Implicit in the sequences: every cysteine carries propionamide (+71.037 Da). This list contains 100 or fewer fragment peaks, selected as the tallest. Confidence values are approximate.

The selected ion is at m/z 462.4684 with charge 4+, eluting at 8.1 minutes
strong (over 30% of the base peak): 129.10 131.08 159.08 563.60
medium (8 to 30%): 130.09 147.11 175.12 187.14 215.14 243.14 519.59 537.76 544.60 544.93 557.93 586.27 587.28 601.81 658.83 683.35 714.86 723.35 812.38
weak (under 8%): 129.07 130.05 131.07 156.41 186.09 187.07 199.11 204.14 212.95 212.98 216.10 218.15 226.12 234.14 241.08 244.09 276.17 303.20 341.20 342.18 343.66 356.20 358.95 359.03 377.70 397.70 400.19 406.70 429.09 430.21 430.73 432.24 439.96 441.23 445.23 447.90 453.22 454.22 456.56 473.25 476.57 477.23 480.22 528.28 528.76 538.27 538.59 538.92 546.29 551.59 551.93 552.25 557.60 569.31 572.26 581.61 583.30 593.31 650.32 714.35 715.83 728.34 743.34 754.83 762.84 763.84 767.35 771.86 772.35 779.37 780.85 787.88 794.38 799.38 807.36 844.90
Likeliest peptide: SAGGEENKENERPSAGSK
Probability correct: 0.99
Runners-up: n/a
Modified residues: none
Formula: C72H119N25O32
Error: -0.4 ppm
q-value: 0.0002
Protein match: Signal recognition particle subunit SRP68 (SRP68, A0A3Q1LNK7)
Residues the ladder does not order: N10-R12, P13-S14, A15-G16
Fragment ions: 147.11 [y1] | 234.14 [y2] | 546.29 [y6] | 473.25 [y9²⁺] | 537.76 [y10²⁺] | 601.81 [y11²⁺] | 658.83 [y12²⁺] | 723.35 [y13²⁺] | 787.88 [y14²⁺] | 544.60 [y15³⁺] | 844.90 [y16²⁺] | 563.60 [y16³⁺] | 587.28 [y17³⁺] | 159.08 [b2] | 216.10 [b3] | 743.34 [b14²⁺] | 807.36 [b16²⁺] | 129.10 [y1-H2O] | 130.09 [y1-NH3] | 528.28 [y6-H2O] | 528.76 [y10-H2O²⁺] | 650.32 [y12-NH3²⁺] | 714.35 [y13-H2O²⁺] | 779.37 [y14-NH3²⁺] | 131.08 [a2] | 129.07 [internal-AG] | 186.09 [internal-AGG] | 187.07 [internal-GE] | 244.09 [internal-EN] | 714.86 [y13-H2O²⁺+i]

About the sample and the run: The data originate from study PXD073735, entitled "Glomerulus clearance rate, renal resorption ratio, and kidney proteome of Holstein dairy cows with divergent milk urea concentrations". The sample originates from Bos taurus. Experimental condition: strain: German Holstein; material: kidney cortex and medulla; medium: total mixed ration, 15% crude protein. The protease used was trypsin. The mass spectrometer was Q Exactive HF.